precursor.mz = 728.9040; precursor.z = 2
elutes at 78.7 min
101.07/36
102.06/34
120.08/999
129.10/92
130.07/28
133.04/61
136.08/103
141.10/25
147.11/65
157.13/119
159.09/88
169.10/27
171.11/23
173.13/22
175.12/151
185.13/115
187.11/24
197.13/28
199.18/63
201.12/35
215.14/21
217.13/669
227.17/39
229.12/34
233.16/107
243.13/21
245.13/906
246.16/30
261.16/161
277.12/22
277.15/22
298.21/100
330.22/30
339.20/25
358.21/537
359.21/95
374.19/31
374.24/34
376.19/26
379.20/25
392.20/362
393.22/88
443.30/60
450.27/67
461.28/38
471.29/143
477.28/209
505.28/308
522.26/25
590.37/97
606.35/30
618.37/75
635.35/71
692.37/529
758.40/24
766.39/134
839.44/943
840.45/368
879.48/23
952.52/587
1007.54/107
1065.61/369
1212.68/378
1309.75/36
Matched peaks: immonium E 102.06; immonium F 120.08; int. GL 171.11; y1 175.12; int. LI-CO 199.18; int. LE-CO 215.14; a2 217.13; int. LI 227.17; int. FL-CO 233.16; int. LE 243.13; b2 245.13; y2 246.16; int. FL 261.16; int. EF 277.12; int. PFL 358.21; b3-H2O 374.19; int. FLI 374.24; y3-NH3 376.19; b3 392.20; y3 393.22; int. PFLI 471.29; b4 505.28; y4 522.26; b5 618.37; y5 635.35; y6 692.37; y7 839.44; y8 952.52; y9 1065.61; y10 1212.68; y11 1309.75
Best match: FPFLIFGLEFAR, near certain
Mods: none
Molecular formula: C75H105N15O15
Mass error: +1.4 ppm
Share of listed intensity explained: 77%
Backbone bonds with an ion: 11 of 11
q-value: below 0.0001
Source protein: Peroxidase 70 (PER70, Q9FMI7)
Species: Arabidopsis thaliana

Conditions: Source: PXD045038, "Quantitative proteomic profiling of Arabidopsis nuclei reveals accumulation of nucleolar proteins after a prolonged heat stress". Derived from Arabidopsis thaliana. The study asks how heat stress changes the nuclear proteome of Arabidopsis seedlings. Nuclei were isolated from 15-day-old Col-0 seedlings at 22 °C, after 37 °C for 4 h or 24 h, and after 24 h recovery at 22 °C, with three biological replicates each, and analysed by label-free quantification. Conditions of this sample: strain: Col-0; material: seedling nuclei; time: 15-day-old seedlings; medium: MS medium with 1% sucrose; extract: nuclear protein extract. The digest was prepared with trypsin. The instrument used was Q Exactive Plus.